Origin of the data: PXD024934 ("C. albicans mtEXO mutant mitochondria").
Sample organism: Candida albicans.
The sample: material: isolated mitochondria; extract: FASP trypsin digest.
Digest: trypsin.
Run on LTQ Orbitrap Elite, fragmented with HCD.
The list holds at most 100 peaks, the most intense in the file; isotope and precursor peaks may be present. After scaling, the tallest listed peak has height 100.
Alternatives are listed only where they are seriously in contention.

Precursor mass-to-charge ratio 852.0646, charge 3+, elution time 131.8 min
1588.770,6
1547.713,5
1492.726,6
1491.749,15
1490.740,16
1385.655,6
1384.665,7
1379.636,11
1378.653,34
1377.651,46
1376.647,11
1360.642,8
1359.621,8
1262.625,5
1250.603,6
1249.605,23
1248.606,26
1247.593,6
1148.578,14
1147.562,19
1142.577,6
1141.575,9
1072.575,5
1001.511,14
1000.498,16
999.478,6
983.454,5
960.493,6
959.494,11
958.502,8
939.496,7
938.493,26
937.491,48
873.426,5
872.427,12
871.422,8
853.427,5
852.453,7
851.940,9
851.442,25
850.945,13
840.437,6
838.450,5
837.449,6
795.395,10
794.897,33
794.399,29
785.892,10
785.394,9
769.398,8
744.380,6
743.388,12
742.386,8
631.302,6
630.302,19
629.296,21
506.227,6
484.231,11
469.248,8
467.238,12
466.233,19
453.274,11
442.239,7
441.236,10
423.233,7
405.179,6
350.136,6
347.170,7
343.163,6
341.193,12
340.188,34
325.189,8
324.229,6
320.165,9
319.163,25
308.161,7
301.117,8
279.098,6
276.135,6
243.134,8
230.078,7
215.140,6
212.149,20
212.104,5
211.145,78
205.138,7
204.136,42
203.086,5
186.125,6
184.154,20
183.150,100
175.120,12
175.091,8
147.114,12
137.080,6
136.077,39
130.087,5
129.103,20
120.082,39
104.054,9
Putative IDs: {"MADNLADYLYDQGFPATAIHGDR": "99%"}
Modifications: none | Molecular formula: C112H164N30O37S | Theoretical neutral mass: 2553.1594 Da | Intensity explained: 20% | Bond coverage: 9 of 22 | Taxon: Candida albicans | Order not shown by the fragments: M1-A2, D3-Y10, D11-Q12, G13-F14, T17-I19, G21-D22
Peaks accounted for: 175.120 is y1, 347.170 is y3, 484.231 is y4, 769.398 is y7, 840.437 is y8, 937.491 is y9, 469.248 is y9^2+, 1141.575 is y11, 1384.665 is y13, 203.086 is b2, 175.091 is a2, 301.117 is internal ADN, 343.163 is internal DNL, 350.136 is internal ADY, 104.054 is imm. M, 120.082 is imm. F, 136.077 is imm. Y, 137.080 is imm. Y isotope, 938.493 is y9 isotope, 939.496 is y9 2nd isotope, 1142.577 is y11 isotope